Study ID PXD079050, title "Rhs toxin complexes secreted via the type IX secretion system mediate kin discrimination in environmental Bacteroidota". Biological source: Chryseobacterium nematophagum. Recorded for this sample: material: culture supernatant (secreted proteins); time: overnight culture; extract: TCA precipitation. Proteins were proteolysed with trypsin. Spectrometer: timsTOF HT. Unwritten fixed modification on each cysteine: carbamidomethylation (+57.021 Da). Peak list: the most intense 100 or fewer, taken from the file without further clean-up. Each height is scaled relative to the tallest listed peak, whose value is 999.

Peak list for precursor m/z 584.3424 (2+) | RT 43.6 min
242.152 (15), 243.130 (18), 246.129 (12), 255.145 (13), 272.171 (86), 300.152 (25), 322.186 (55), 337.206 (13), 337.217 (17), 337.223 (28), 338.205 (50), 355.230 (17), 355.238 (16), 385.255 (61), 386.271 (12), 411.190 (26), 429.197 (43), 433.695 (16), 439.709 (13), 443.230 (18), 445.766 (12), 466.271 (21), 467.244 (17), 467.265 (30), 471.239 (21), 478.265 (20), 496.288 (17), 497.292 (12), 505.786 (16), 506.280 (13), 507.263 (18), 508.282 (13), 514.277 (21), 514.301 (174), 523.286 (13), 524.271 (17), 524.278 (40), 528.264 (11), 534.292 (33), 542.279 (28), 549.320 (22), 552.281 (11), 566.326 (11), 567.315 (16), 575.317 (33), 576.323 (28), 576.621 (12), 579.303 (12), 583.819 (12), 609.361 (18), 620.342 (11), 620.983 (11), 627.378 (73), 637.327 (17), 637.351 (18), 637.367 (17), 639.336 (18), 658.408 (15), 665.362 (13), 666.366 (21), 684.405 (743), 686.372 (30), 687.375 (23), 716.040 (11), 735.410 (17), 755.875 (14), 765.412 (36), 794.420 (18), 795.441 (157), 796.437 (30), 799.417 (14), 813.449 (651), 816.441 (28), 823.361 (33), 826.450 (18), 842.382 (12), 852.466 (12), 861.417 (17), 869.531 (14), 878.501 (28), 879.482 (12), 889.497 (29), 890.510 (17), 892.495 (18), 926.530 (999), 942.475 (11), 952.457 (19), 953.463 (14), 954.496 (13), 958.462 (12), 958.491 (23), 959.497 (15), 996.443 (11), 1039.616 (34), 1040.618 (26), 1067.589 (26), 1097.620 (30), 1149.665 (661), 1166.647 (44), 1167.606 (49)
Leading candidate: QILEGIEIPR
How sure: 99%
Alternative assignments: none
Formula: C52H90N14O16 | Intensity explained: 62% | Cleavages seen: 8 of 9 | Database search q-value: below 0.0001 | Observed mass: 1166.670 Da | Order not shown by the fragments: P9-R10
Fragment annotation:
  242.152 b2
  255.145 y2-NH3
  272.171 y2
  337.223 b3-H2O
  338.205 b3-NH3
  355.230 b3
  385.255 y3
  429.197 int(EGIE)
  466.271 b4-H2O
  467.244 b4-NH3
  496.288 y4-H2O
  514.301 y4
  523.286 b5-H2O
  524.271 b5-NH3
  609.361 y5-H2O
  627.378 y5
  637.351 b6-NH3
  684.405 y6
  765.412 b7-H2O
  795.441 y7-H2O
  813.449 y7
  878.501 b8-H2O
  879.482 b8-NH3
  926.530 y8
  1039.616 y9
  1040.618 y9 13C